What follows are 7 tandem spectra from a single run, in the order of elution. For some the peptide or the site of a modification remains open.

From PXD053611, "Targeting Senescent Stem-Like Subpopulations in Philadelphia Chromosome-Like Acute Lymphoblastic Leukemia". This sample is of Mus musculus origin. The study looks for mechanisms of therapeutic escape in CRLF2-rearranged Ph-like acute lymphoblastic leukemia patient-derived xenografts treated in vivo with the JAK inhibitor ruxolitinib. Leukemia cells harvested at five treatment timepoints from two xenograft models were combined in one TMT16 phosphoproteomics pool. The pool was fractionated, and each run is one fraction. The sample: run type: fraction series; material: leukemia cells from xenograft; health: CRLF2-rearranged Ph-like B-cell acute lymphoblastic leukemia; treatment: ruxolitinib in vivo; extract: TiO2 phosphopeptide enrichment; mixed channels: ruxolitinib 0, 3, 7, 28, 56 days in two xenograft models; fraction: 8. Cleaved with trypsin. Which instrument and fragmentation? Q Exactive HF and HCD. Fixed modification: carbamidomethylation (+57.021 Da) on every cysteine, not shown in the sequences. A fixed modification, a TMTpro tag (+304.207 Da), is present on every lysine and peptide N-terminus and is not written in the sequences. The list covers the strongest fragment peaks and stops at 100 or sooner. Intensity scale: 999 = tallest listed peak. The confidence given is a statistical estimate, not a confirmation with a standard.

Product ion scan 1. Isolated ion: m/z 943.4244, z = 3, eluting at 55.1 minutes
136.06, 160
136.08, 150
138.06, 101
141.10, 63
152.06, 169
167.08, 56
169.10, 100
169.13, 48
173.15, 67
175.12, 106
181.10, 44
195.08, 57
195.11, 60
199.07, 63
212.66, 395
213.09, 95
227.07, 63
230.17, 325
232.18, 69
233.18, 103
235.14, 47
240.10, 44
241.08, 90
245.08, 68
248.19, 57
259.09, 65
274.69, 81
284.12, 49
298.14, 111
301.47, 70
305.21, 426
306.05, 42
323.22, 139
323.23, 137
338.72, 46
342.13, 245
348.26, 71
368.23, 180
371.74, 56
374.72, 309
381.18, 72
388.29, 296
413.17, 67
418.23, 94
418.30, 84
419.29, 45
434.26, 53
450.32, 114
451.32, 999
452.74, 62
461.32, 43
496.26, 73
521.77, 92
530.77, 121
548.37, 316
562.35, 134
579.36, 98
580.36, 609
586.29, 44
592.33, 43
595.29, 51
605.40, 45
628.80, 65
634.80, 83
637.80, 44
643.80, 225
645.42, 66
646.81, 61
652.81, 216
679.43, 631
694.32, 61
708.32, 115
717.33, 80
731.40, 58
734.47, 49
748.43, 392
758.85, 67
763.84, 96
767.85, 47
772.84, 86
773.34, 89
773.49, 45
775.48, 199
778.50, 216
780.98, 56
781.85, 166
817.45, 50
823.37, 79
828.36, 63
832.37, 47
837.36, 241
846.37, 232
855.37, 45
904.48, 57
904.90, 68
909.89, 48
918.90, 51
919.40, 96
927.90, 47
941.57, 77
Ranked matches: {"RTADSS(ph)SS(ph)EDEEEYVVEK": 0.50, "RTADSS(ph)SSEDEEEY(ph)VVEK": 0.20, "RTADSSS(ph)S(ph)EDEEEYVVEK": 0.10, "RTADSS(ph)S(ph)SEDEEEYVVEK": 0.10}
Same sequence; the site is what is uncertain.
Source protein: Chromobox protein homolog 5 (Cbx5, Q61686)
Organism: Mus musculus
Precursor neutral mass: 2827.251 Da
Peak identities (top candidate):
- y(1), 451.32
- y(3), 679.43
- y(2), 580.36
- tag ion, 305.21
- b(4), 748.43
- b(4)++, 374.72
- y(4), 778.50
- Y immonium, 136.08
- y(2)-H2O, 562.35
- b(5)++, 418.23
- y(5), 941.57
- b(7)-H3PO4++, 496.26
- y(12)-H2O++, 904.90
- b(6)-H3PO4++, 452.74
- b(4)-NH3, 731.40
- b(6)-H3PO4, 904.48
- b(5)-H2O, 817.45
- b(1), 461.32

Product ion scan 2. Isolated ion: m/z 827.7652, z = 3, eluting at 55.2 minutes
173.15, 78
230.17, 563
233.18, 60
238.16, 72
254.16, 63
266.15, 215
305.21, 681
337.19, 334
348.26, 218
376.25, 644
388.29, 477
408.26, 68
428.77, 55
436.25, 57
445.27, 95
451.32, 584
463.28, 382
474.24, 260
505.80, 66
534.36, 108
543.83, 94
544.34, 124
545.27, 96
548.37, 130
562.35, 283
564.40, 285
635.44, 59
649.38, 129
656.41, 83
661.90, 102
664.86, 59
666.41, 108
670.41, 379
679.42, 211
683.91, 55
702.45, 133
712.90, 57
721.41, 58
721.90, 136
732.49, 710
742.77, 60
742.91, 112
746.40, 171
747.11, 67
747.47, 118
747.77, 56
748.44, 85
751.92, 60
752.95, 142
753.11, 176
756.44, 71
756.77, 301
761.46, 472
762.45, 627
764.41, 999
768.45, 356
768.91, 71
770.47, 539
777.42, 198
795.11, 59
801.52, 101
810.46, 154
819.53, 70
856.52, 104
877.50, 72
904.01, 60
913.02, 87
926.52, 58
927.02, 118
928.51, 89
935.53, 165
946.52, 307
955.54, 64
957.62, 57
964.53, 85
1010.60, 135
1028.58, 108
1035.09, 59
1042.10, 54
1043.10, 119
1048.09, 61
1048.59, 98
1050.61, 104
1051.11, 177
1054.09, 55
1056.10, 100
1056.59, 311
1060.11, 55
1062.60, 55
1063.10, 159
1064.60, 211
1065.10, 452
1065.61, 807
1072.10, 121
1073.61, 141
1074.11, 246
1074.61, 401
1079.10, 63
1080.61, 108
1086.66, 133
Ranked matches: {"ASVSDLS(ph)PRERS(ph)PALK": 0.99}
Modified residues: phosphorylation on S7 and phosphorylation on S12
Error: +2.1 ppm
Source protein: Thyroid hormone receptor-associated protein 3 (Thrap3, Q569Z6)
Organism: Mus musculus
Precursor neutral mass: 2480.274 Da
Order taken from the database: S7-S12
Peak identities:
- b(5), 764.41
- y(4), 732.49
- tag ion, 305.21
- b(1), 376.25
- y(1), 451.32
- b(2), 463.28
- y(9)-H3PO4++, 670.41
- b(7)-H3PO4, 946.52
- y(2), 564.40
- b(3), 562.35
- a(1), 348.26
- b(5)-H2O, 746.40
- y(7)-H3PO4, 1086.66
- b(4), 649.38
- b(3)-H2O, 544.34
- b(11)-H3PO4++, 742.91
- a(3), 534.36
- y(5)-H3PO4, 801.52
- b(2)-H2O, 445.27
- y(7)-H3PO4++, 543.83
- b(6), 877.50
- parent-H3PO4+++, 795.11
- y(3), 635.44
- b(10)-H3PO4++, 664.86
- y(6)-H3PO4, 957.62

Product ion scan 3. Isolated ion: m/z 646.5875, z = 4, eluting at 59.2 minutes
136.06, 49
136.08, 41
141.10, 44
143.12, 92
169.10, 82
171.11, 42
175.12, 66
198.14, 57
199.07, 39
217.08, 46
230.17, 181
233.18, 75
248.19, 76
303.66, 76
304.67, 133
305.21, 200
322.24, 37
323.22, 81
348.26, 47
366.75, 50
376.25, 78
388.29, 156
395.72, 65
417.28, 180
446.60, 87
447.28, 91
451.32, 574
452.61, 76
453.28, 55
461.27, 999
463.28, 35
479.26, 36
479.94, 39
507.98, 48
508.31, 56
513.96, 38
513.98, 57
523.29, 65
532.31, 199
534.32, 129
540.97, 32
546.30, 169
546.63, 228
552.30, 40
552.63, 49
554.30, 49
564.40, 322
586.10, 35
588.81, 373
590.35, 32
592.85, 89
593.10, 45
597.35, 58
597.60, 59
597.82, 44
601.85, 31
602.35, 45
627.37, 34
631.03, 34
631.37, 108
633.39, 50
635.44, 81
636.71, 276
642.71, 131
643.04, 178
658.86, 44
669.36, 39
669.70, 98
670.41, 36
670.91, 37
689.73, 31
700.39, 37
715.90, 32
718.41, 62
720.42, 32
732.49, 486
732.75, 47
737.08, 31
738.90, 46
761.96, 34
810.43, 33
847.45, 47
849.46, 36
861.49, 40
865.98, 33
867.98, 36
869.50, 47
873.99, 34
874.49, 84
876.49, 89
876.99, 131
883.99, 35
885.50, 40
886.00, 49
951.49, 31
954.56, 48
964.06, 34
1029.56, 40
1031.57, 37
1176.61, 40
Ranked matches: unassigned
Precursor neutral mass: 2582.321 Da

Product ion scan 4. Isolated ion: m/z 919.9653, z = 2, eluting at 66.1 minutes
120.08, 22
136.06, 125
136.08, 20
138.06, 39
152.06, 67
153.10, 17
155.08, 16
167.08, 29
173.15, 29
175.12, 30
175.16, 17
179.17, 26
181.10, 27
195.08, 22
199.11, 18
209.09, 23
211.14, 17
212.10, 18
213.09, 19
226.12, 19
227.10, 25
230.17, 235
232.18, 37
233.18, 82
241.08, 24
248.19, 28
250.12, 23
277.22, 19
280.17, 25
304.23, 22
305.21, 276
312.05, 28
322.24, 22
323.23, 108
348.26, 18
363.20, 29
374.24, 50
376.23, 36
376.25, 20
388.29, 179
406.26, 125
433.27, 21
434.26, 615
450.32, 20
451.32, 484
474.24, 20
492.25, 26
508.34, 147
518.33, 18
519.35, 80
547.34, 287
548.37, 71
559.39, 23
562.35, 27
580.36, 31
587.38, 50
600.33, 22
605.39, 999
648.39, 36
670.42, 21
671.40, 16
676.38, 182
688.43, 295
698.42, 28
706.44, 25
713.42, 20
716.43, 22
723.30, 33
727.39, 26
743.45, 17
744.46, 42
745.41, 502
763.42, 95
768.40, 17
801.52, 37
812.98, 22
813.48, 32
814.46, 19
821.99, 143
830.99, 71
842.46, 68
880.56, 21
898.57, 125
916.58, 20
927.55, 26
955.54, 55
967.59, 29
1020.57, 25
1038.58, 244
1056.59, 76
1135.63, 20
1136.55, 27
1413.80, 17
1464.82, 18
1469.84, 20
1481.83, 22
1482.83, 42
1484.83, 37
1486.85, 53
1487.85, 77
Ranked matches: {"ELES(ph)PLT(ph)PGK": 0.99}
Modified residues: phosphorylation on S4 and phosphorylation on T7
Error: +1.9 ppm
Precursor neutral mass: 1837.916 Da
Order taken from the database: S4-T7
Peak identities:
- y(3), 605.39
- b(1), 434.26
- b(4)-H3PO4, 745.41
- y(1), 451.32
- y(4)-H3PO4, 688.43
- b(2), 547.34
- tag ion, 305.21
- b(3), 676.38
- y(2), 508.34
- y(6)-H3PO4, 898.57
- a(1), 406.26
- a(2), 519.35
- b(5)-H3PO4, 842.46
- b(6)-H3PO4, 955.54
- y(3)-H2O, 587.38
- y(5)-H3PO4, 801.52
- a(3), 648.39
- b(7)-H3PO4, 1136.55
- y(4)-H2O, 768.40
- internal PL, 211.14
- internal PG, 155.08

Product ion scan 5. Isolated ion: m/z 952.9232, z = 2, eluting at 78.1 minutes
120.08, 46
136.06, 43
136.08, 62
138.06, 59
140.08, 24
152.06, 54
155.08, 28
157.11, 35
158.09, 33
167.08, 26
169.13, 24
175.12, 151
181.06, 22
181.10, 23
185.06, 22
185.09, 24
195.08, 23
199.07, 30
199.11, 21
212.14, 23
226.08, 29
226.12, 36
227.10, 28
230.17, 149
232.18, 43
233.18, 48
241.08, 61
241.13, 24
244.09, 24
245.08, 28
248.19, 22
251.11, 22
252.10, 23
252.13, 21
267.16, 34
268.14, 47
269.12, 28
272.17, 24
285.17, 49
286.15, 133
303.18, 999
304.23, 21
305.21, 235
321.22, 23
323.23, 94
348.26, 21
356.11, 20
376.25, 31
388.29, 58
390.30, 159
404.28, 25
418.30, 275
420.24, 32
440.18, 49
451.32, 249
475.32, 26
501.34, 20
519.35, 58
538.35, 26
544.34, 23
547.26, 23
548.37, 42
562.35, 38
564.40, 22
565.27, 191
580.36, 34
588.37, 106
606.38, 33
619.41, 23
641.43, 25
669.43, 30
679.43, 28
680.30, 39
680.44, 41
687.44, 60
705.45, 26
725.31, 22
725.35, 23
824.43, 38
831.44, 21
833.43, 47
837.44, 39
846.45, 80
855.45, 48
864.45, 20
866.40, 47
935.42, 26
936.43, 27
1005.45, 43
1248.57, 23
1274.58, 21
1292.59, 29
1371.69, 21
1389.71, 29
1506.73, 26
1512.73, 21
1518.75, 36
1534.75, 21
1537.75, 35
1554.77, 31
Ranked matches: {"LTSVS(ph)S(ph)SVDFDQR": 0.95}
Modified residues: phosphorylation on S5 and phosphorylation on S6
Error: +1.5 ppm
Source protein: Mechanosensitive cation channel TMEM63B (Tmem63b, Q3TWI9)
Organism: Mus musculus
Precursor neutral mass: 1903.832 Da
Order taken from the database: S7-V8, F10-D11
Peak identities:
- y(2), 303.18
- b(1), 418.30
- tag ion, 305.21
- y(4), 565.27
- a(1), 390.30
- y(1), 175.12
- y(2)-NH3, 286.15
- b(3)-H2O, 588.37
- b(4)-H2O, 687.44
- b(2), 519.35
- y(2)-H2O, 285.17
- y(7), 866.40
- F immonium, 120.08
- y(5), 680.30
- y(1)-H2O, 157.11
- y(1)-NH3, 158.09
- b(3), 606.38
- y(8)-H3PO4 13C, 936.43
- y(8)-H3PO4, 935.42
- b(4), 705.45
- internal DQ, 244.09
- y(4)-H2O, 547.26
- b(2)-H2O, 501.34

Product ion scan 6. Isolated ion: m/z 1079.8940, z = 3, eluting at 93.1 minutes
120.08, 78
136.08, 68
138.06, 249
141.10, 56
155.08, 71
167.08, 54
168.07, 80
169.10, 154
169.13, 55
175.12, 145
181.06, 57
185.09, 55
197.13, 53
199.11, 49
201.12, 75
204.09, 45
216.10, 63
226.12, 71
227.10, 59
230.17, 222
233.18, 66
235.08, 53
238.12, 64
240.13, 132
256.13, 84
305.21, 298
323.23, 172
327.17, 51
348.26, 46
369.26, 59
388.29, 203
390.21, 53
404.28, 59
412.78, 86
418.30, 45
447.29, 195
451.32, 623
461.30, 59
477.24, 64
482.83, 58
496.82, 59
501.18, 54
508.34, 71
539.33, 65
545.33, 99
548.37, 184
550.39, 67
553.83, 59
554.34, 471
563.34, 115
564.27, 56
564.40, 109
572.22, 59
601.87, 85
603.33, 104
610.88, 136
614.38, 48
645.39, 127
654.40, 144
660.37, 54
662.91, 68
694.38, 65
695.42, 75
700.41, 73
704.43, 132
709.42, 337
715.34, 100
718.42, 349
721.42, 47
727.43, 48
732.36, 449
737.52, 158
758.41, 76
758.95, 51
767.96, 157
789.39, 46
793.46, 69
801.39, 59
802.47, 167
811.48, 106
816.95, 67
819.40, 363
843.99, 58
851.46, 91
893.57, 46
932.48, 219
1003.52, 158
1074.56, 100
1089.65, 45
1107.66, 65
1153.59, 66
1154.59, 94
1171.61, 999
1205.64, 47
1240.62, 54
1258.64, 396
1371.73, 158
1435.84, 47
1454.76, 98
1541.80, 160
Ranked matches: {"KSS(ph)VDLSQVSM(ox)LSPAALSPASSSQR": 0.90, "KS(ph)SVDLSQVSM(ox)LSPAALSPASSSQR": 0.05}
Same sequence; the site is what is uncertain.
Modified residues: phosphorylation on S3 and oxidation on M11
Error: -0.2 ppm
Precursor neutral mass: 3236.660 Da
Order taken from the database: S3-D5, L6-V9, S10-M11, P19-A20, S23-Q24
Peak identities (top candidate):
- y(12), 1171.61
- b(5)-H3PO4++, 554.34
- y(7), 732.36
- y(13), 1258.64
- y(8), 819.40
- b(8)-H3PO4++, 718.42
- tag ion, 305.21
- y(9), 932.48
- b(3)-H3PO4++, 447.29
- y(16)-CH4SO, 1541.80
- b(1), 737.52
- y(10), 1003.52
- y(14), 1371.73
- b(9)-H3PO4++, 767.96
- internal PA, 169.10
- y(1), 175.12
- b(7)-H3PO4++, 654.40
- b(6)-H3PO4++, 610.88
- internal PAA, 240.13
- b(10)-H3PO4++, 811.48
- b(5)++, 603.33
- y(7)-NH3, 715.34
- y(11), 1074.56
- y(15)-CH4SO, 1454.76
- y(12)-NH3, 1154.59
- b(10)-H2O++, 851.46
- b(2)++, 412.78
- internal SPA, 256.13
- b(8)-H2O++, 758.41
- internal LS, 201.12
- b(9)++, 816.95
- b(16)++, 1153.59
- b(5)-H3PO4, 1107.66
- b(7)-H2O++, 694.38
- internal SPA-H2O, 238.12
- y(4), 477.24
- internal SQ, 216.10
- b(4)-H3PO4++, 496.82
- b(1)++, 369.26
- y(8)-H2O, 801.39
- y(5), 564.27
- internal PA-CO, 141.10
- internal SP, 185.09
- internal SP-H2O, 167.08
- y(13)-H2O, 1240.62
- y(3), 390.21
- internal SM(ox), 235.08
- internal SPAA, 327.17
- b(5), 1205.64
- b(8)-H3PO4, 1435.84
- b(3)-H3PO4, 893.57

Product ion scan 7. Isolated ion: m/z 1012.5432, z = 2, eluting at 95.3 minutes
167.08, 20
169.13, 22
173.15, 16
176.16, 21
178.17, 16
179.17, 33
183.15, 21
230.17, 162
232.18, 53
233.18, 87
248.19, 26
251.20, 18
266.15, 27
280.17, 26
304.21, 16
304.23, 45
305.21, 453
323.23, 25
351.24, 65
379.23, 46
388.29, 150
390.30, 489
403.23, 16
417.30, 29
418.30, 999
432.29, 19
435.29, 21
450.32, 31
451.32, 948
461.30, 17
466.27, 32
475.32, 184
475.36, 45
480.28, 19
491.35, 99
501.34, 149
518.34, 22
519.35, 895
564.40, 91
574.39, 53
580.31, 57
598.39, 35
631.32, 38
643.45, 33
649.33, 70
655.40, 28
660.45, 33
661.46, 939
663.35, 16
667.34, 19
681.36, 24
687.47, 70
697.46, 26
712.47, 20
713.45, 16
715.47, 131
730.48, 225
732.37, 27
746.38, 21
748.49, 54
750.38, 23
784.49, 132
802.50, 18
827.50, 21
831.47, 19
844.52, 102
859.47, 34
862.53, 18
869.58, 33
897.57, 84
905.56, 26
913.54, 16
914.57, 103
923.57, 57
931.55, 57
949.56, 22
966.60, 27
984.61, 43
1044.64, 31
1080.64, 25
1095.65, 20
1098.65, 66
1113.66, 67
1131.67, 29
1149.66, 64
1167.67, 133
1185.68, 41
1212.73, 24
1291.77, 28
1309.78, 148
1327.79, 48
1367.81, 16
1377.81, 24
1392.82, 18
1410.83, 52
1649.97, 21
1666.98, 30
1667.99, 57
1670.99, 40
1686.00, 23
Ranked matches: {"LTPVS(ph)LSNS(ph)PIK": 0.70, "LT(ph)PVSLSNS(ph)PIK": 0.25}
Same sequence; the site is what is uncertain.
Source protein: Transcriptional regulator ATRX (Atrx, Q61687)
Organism: Mus musculus
Precursor neutral mass: 2023.072 Da
Peak identities (top candidate):
- b(1), 418.30
- y(1), 451.32
- y(3), 661.46
- b(2), 519.35
- a(1), 390.30
- tag ion, 305.21
- y(4)-H3PO4, 730.48
- b(2)-H2O, 501.34
- b(5)-H3PO4, 784.49
- b(4), 715.47
- y(5)-H3PO4, 844.52
- a(2), 491.35
- y(2), 564.40
- b(6)-H3PO4, 897.57
- a(4), 687.47
- b(8)-H3PO4, 1098.65
- y(6)-H3PO4, 931.55
- b(7)-H3PO4, 984.61
- b(3)-H2O, 598.39
- y(3)-H2O, 643.45
- y(7)-H3PO4, 1044.64
- b(4)-H2O, 697.46